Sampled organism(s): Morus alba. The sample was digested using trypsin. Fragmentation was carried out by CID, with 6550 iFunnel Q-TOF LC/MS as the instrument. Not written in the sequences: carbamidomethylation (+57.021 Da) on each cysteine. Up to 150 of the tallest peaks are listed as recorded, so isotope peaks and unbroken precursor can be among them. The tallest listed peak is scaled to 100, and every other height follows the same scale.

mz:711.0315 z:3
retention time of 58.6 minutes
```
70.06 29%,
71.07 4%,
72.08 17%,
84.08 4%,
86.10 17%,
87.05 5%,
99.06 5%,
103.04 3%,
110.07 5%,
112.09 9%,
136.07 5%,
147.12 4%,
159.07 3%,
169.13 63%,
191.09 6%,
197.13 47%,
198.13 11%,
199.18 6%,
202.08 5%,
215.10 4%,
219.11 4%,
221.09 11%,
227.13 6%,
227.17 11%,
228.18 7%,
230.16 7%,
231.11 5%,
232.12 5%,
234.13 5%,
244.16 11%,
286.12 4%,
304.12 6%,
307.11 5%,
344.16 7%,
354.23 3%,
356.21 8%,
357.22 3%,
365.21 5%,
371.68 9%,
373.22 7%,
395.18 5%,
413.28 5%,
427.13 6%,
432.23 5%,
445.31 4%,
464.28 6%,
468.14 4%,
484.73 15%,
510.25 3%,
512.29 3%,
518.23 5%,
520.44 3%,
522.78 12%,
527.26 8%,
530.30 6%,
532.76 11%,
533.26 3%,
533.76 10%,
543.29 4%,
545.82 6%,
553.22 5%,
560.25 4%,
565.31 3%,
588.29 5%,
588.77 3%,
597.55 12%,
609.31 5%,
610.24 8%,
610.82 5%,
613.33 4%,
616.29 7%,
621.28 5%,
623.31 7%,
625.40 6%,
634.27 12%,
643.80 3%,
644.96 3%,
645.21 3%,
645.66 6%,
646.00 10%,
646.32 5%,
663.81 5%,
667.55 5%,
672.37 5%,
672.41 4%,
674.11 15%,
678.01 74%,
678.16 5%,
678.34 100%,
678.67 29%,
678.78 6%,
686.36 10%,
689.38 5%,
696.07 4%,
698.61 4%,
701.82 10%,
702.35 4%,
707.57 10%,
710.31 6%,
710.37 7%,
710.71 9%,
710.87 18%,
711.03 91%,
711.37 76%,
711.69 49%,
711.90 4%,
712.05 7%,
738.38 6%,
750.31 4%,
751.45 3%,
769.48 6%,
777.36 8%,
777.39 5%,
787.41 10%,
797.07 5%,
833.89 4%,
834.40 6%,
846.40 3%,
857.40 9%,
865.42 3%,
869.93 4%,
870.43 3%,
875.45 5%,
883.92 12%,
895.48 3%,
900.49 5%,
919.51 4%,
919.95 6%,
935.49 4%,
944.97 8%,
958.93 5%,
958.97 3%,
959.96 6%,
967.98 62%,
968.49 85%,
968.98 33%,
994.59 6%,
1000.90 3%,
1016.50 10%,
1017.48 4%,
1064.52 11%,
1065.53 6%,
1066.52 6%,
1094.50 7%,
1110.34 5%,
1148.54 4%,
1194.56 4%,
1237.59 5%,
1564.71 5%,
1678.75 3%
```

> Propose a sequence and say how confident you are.
VPPAVNQVECHLTWQQPK
How sure: very high, 99%
Other possibilities: n/a

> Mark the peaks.
711.03 precursor^3, 968.49 y(16)^2 M+1, 711.37 precursor^3 M+1, 169.13 a(2), 967.98 y(16)^2, 197.13 b(2), 968.98 y(16)^2 M+2, 70.06 immonium P, 86.10 immonium L/I, 72.08 immonium V, 883.92 y(14)^2, 244.16 y(2), 787.41 y(6), 1016.50 y(17)^2, 686.36 y(5), 616.29 b(11)^2, 1094.50 b(10), 834.40 y(13)^2, 645.66 y(16)^3, 227.13 y(2)-NH3, 464.28 b(5), 663.81 y(10)^2, 365.21 b(4), 777.39 y(12)^2, 110.07 immonium H, 87.05 immonium N, 900.49 y(7), 71.07 immonium P M+1, 84.08 immonium K-NH3, 958.97 y(16)-H2O^2